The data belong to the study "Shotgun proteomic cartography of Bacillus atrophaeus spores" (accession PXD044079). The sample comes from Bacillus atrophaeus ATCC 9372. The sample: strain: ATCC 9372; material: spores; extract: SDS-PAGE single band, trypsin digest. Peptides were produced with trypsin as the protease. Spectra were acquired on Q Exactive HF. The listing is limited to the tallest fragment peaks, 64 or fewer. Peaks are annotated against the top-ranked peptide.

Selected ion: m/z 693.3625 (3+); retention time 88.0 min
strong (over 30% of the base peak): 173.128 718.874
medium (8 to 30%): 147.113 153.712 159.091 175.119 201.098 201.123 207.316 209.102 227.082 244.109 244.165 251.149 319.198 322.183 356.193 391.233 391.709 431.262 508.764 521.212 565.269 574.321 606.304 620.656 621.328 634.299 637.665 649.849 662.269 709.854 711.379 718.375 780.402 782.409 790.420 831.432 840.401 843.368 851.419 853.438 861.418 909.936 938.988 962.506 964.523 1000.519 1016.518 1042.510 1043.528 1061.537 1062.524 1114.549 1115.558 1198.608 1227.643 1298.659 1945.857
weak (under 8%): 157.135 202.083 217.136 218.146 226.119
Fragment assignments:
ion	m/z
y1	147.113
y5	574.321
y6	711.379
y6++	356.193
y7	782.409
y7++	391.709
y8	853.438
y9	1000.519
y10	1114.549
y11	1227.643
y12++	649.849
y13++	718.375
y17++	938.988
b3	202.083
b8	780.402
b10	964.523
b18++	909.936
y13-NH3++	709.854
b11-NH3	1061.537
y13++ isotope	718.874
y10 isotope	1115.558
Sequences that fit:
- GGSQSLIHAINFAAHADQLK [0.99]
Calculated monoisotopic mass: 2077.0705 Da
Bonds covered: 12 of 19
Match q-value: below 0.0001
Protein match: Protein DltD (BATR1942_17225, A0ABM5M2B4)
Residues: 99-118
Taxon: Bacillus atrophaeus
Neutral mass: 2077.066 Da
Residues the ladder does not order: G1-S3, Q4-I7, A16-Q18